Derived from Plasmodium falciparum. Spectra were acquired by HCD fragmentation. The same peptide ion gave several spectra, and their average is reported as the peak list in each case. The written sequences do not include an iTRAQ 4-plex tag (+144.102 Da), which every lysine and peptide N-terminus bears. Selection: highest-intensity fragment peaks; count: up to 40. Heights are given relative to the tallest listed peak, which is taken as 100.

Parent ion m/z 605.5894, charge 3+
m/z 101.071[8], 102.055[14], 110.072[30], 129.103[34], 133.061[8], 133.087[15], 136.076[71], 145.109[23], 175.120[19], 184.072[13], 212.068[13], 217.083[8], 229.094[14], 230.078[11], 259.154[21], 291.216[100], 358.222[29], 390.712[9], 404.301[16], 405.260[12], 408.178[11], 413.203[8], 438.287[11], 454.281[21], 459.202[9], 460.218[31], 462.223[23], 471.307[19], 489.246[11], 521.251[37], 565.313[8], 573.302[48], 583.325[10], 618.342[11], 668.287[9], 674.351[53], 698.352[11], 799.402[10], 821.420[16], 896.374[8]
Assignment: NFDM[+15.9949]NNFTISS[+79.9663]ER (confidence 55%); NFDM[+15.9949]NNFTIS[+79.9663]SER (confidence 45%)
Fragment annotation for the leading candidate:
imm. E 102.055
intact tag 145.109
y1 175.120
b1 259.154
b3 521.251
y5-H3PO4 573.302
b4 668.287
y6-H3PO4 674.351
y7-H3PO4 821.420
b6 896.374